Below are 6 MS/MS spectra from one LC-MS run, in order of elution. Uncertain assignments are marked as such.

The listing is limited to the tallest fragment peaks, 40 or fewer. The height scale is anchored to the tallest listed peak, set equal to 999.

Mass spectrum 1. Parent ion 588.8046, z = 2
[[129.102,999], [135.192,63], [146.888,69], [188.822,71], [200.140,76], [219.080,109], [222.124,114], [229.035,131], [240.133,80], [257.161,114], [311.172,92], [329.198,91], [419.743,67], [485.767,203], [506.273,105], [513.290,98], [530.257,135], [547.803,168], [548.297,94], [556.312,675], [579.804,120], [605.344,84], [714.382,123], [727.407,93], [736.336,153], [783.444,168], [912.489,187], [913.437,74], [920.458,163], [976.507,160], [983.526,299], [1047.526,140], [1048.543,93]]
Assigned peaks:
  736.336 y8
  920.458 y10 +AL
  257.161 b2 +KQ
  727.407 b8
  485.767 b10^2 +KD
  240.133 b2-NH3
  311.172 b3-NH3
  419.743 b9-NH3^2
  579.804 prec-H2O^2
Call: KQALGGATKDMG (confidence 90%)
Mods: none
Calculated monoisotopic mass: 1175.5969 Da
Bond coverage: 4 of 11
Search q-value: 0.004
Residues the ladder does not order: K1-Q2, A3-L4, G5-T8, K9-D10, M11-G12

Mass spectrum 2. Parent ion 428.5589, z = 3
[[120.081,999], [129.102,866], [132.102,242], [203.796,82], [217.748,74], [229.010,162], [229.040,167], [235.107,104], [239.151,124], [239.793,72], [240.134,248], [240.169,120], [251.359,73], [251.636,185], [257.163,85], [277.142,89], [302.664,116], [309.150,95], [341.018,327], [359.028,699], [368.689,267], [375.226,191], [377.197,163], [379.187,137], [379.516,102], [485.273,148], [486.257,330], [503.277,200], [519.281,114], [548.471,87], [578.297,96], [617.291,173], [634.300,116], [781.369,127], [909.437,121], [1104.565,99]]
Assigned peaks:
  132.102 y1 +L
  375.226 y3 +KD
  503.277 y4 +Q
  578.297 y9^2
  129.102 b2^2 +KK
  909.437 b7
  519.281 b8^2 +K
  485.273 y4-H2O
  486.257 y4-NH3
  240.169 b2-NH3
  251.636 b4-NH3^2
  617.291 b5-NH3
  309.150 b5-NH3^2
  257.163 int. QK
  120.081 imm(F)
Call: KKFDDFQKDL (confidence 99%)
Mods: none
Calculated monoisotopic mass: 1282.6558 Da
Bond coverage: 6 of 9
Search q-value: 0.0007
Residues the ladder does not order: F3-F6

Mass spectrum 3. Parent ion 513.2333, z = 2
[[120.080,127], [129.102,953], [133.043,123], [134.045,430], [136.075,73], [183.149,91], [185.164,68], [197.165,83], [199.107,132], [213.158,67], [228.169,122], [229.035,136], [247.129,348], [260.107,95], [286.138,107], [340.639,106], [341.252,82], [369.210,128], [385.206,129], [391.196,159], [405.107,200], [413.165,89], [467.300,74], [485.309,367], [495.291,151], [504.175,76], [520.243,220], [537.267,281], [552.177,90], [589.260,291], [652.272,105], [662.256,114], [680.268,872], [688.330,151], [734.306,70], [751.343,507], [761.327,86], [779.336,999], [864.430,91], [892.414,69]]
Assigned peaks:
  134.045 y1 +D
  247.129 y2 +L
  391.196 b3 +KFD
  520.243 b4 +E
  680.268 b5 +C[Carbamidomethyl]
  340.639 b5^2
  779.336 b6 +V
  892.414 b7 +L
  662.256 b5-H2O
  761.327 b6-H2O
  652.272 a5
  751.343 a6
  864.430 a7
  185.164 int. VL-CO
  213.158 int. VL
  260.107 int. C[Carbamidomethyl]V
  405.107 int. DEC[Carbamidomethyl]
  504.175 int. DEC[Carbamidomethyl]V
  552.177 int. FDEC[Carbamidomethyl]
  120.080 imm(F)
  133.043 imm(C(cam))
Call: KFDEC[Carbamidomethyl]VLD (confidence 99%)
Mods: carbamidomethylation on C5
Calculated monoisotopic mass: 1024.4535 Da
Bond coverage: 5 of 7
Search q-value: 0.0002
Residues the ladder does not order: K1-D3

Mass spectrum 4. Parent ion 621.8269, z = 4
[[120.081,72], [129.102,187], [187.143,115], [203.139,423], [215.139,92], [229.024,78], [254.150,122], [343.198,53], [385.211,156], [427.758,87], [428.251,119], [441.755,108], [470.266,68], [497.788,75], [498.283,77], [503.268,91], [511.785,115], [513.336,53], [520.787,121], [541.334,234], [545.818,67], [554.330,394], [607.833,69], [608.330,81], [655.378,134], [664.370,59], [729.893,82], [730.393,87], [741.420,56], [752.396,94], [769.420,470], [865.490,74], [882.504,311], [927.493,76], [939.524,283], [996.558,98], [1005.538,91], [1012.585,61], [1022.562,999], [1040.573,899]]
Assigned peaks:
  607.833 y11^2
  664.370 y12^2 +L
  729.893 y13^2 +M
  752.396 y21^3
  655.378 y12-H2O^2
  608.330 y11^2 M+1
  730.393 y13^2 M+1
Call: KTAVDGPDLEMLTGQERVALANR (confidence 60%); or other (confidence 40%)
Probably co-isolated: KADLINNLGTIA/2 at m/z 621.86, with y2 203.139, b4 428.251, b5 541.334, b7 769.420, b8 882.504, b9 939.524, b10 1040.573

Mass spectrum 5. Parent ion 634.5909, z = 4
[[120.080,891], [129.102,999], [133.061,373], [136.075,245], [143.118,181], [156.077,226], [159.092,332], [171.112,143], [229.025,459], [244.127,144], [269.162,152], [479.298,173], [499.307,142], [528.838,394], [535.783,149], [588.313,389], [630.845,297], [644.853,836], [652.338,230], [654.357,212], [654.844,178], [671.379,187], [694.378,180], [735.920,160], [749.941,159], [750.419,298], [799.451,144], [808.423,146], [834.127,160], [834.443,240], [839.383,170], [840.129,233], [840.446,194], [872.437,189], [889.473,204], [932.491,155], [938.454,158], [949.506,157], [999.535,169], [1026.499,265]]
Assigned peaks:
  839.383 y7
  938.454 y8 +V
  949.506 b8
  588.313 b10^2 +PE
  644.853 b11^2 +L
  799.451 b14^2 +PLV
  834.443 y15-H2O^2
  932.491 b8-NH3
  136.075 imm(Y)
Call: KGHRIEEVPELPLVVEDKVEGY (confidence 60%); or other (confidence 40%)

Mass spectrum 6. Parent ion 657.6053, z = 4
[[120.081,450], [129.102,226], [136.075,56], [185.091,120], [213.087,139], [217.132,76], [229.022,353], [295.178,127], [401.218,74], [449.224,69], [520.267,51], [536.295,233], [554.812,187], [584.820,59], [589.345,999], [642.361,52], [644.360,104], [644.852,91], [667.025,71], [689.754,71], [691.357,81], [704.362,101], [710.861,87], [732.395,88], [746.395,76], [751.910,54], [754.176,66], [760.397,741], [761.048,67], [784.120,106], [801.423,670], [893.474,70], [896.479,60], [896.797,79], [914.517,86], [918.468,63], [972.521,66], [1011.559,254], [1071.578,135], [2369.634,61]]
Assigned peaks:
  589.345 y5
  295.178 y5^2
  704.362 y6 +D
  801.423 y7 +P
  401.218 y7^2
  914.517 y8 +L
  1011.559 y9 +P
  554.812 y10^2 +P
  972.521 b9
  1071.578 b10 +V
  536.295 b10^2
  584.820 b11^2 +P
  760.397 b14^2 +FFG
  185.091 int. PD-CO
  213.087 int. PD
  120.081 imm(F)
Call: KVSVTARDDVPFFGPPLPDPAVFR (confidence 90%)
Mods: none
Calculated monoisotopic mass: 2626.3908 Da
Bond coverage: 9 of 23
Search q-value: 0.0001
Residues the ladder does not order: K1-D9, F12-G14, P20-R24

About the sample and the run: organism=Homo sapiens. The sample: material: frontal cortex; clinical group: Alzheimer's disease. Enzyme used for proteolysis: Lys-N. Acquisition details: instrument Orbitrap Eclipse, fragmentation HCD.